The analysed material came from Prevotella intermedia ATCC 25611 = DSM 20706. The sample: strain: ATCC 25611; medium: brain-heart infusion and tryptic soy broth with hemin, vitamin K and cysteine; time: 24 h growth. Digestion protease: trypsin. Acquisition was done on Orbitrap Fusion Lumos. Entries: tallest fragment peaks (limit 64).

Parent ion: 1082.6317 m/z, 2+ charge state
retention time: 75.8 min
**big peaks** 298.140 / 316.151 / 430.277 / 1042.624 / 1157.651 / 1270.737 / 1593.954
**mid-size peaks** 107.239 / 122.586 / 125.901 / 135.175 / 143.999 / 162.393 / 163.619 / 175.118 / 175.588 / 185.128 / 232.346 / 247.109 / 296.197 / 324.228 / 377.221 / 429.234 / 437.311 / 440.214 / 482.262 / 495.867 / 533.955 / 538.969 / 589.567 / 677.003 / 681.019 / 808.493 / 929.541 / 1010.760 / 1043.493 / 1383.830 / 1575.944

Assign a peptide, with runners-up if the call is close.
DSILAAPLLLDLALLSDLAAR
Confidence: firm
Next best: none in contention

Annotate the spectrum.
y1+: 175.118
internal LA: 185.128
b3-H2O+: 298.140
b3+: 316.151
internal PLL: 324.228
b4+: 429.234
y4+: 430.277
internal PLLL: 437.311
b5-H2O+: 482.262
y9+: 929.541
y10+: 1042.624
y11+: 1157.651
y12+: 1270.737
y13+: 1383.830
y15-H2O+: 1575.944
y15+: 1593.954

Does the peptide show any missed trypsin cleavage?
There are none.